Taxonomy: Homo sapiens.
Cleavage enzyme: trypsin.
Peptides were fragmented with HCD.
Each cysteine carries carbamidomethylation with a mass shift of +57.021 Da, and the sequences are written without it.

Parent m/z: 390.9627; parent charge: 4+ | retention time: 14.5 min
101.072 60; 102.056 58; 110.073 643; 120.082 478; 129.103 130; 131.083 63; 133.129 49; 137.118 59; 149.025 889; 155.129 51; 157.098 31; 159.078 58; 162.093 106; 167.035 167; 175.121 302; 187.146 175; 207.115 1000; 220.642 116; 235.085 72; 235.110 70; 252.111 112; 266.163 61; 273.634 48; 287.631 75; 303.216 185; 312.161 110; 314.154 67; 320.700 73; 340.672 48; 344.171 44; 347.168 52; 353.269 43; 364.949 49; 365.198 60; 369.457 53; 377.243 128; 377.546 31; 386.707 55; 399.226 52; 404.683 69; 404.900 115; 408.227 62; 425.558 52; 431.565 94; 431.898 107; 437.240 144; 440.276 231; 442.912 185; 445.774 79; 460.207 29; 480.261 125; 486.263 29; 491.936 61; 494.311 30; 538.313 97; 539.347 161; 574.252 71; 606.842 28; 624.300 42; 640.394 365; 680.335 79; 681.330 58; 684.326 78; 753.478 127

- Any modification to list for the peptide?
  No reportable modification.

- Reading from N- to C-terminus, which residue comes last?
  Arginine (R).

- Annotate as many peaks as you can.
  110.073	imm(H)
120.082	imm(F)
175.121	y(1)
207.115	a(2)
220.642	y(3)++
235.110	b(2)
252.111	NH internal
266.163	HK internal
303.216	y(2)
320.700	y(5)++
377.243	y(6)++
386.707	precursor-NH3++++
404.683	b(7)++
404.900	y(10)+++
440.276	y(3)
442.912	y(11)+++
445.774	y(7)++
460.207	HNAH internal
491.936	y(12)+++
538.313	y(9)++
539.347	y(4)
606.842	y(10)++
640.394	y(5)
753.478	y(6)

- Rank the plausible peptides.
  * SFNHNAHLTVHKR (prob. 99%)

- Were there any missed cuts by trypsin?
  1, located after K12.